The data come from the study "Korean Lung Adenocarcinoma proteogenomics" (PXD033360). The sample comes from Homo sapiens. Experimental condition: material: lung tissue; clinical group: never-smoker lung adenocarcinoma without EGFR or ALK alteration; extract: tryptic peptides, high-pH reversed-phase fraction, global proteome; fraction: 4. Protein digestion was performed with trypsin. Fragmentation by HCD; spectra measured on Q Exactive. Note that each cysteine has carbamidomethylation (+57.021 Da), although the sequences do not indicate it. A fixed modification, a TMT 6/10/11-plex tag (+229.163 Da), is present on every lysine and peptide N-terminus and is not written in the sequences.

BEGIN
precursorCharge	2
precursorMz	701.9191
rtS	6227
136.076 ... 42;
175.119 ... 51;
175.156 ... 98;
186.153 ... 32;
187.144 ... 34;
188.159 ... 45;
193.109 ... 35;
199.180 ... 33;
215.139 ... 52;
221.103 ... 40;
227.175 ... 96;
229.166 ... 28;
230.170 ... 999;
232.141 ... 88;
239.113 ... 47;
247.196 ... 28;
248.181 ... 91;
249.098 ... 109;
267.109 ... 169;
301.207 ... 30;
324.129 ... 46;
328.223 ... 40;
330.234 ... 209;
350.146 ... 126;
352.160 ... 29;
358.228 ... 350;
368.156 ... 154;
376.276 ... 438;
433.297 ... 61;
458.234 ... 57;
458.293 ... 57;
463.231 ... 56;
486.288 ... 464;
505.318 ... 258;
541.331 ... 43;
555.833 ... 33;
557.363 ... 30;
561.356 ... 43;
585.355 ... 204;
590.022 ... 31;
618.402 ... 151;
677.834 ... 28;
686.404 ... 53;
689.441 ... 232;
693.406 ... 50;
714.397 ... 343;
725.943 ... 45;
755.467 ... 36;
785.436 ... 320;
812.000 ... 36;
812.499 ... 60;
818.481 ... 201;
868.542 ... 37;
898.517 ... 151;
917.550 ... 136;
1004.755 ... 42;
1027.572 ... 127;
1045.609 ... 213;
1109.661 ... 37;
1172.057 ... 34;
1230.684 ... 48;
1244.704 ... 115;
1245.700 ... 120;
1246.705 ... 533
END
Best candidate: QQVEAIEK [0.99]
Elemental formula: C56[13C]8H109N13[15N]2O19
Share of listed intensity explained: 61%
Source protein: Coiled-coil domain-containing protein 91 (CCDC91, Q7Z6B0)
Residues: 227-234
Protein's organism: Homo sapiens
Order taken from the database: none
Interpreted peaks: 230.170 = tag ion, 330.234 = a1, 358.228 = b1, 376.276 = y1, 458.293 = a2, 486.288 = b2, 505.318 = y2, 557.363 = a3, 585.355 = b3, 618.402 = y3, 686.404 = a4, 689.441 = y4, 693.406 = precursor-NH3²⁺, 714.397 = b4, 785.436 = b5, 818.481 = y5, 898.517 = b6, 917.550 = y6, 1045.609 = y7